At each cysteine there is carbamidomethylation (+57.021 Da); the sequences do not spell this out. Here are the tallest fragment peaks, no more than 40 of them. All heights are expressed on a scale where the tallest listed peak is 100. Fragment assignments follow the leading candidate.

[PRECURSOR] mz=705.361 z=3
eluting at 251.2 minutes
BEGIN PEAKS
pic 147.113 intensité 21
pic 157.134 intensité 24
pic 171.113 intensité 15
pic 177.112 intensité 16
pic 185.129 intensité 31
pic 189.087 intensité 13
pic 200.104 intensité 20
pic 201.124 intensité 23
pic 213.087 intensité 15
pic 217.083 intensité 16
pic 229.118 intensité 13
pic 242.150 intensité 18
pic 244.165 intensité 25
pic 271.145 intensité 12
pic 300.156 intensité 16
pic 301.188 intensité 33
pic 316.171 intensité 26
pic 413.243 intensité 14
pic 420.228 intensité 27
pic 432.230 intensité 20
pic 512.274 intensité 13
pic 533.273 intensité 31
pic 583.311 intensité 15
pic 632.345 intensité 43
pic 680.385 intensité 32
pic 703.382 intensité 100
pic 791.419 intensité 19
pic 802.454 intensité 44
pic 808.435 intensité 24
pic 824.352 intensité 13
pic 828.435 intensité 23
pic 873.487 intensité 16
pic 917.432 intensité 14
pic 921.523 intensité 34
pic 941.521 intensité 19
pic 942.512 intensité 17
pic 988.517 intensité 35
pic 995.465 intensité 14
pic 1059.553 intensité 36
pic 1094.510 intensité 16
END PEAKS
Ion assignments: 147.113 y1; 189.087 a2; 217.083 b2; 420.228 y3; 680.385 y5; 791.419 y6-NH3; 808.435 y6; 824.352 b7; 921.523 y7
Putative peptide: SEVDM(+15.99)FVAQAVLQFLCLK
Confidence: 90%
Other possibilities: nothing close
Modified residues: oxidation on M5 | Elemental formula: C95H152N22O28S2 | Share of listed intensity explained: 21% | Bonds covered: 7 of 17 | From protein: Golgi to ER traffic protein 4 homolog (GET4, Q7L5D6) | Residues: 190-207 | Precursor neutral mass: 2113.061 Da | Order not shown by the fragments: S1-E2, V3-V7, A8-V11, F14-L15, C16-L17

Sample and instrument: Sample origin: Homo sapiens. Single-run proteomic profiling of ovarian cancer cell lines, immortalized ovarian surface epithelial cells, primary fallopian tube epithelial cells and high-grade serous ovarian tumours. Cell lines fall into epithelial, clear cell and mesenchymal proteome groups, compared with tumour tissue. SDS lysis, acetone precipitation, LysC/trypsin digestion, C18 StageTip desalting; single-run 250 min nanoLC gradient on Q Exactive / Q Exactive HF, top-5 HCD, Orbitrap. Conditions of this sample: material: high-grade serous ovarian tumour tissue; clinical group: high-grade serous ovarian cancer. The proteins had been digested by trypsin. Frag. method: HCD.